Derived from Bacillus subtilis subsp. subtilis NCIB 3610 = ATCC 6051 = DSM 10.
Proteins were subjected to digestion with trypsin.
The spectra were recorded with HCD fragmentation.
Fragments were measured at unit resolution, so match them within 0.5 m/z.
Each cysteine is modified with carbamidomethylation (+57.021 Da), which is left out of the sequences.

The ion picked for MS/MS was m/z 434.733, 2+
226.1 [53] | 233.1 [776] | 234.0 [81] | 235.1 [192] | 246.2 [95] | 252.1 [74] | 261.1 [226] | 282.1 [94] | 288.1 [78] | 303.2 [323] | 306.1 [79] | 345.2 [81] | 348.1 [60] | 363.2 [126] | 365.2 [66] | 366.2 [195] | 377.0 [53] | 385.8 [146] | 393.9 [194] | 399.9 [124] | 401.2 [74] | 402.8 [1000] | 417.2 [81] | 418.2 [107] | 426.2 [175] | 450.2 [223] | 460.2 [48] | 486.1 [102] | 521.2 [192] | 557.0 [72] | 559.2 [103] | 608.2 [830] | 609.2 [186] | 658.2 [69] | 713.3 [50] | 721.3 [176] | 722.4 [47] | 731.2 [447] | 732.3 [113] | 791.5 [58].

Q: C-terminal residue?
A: K, lysine.

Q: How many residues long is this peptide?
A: Number of residues: 8.

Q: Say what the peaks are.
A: 246.2 = y2; 303.2 = y3; 450.2 = y4; 521.2 = y5; 608.2 = y6; 721.3 = y7; 261.1 = b2; 348.1 = b3; 401.2 = b4-H2O; 233.1 = a2; 609.2 = y6 M+1

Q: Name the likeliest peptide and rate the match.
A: {"M[Oxidation]LSAFGVK": "99%"}

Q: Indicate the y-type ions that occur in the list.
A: y2, y3, y4, y5, y6 and y7.

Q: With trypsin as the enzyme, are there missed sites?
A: Missed cleavages: none.

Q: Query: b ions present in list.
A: b2 and b3.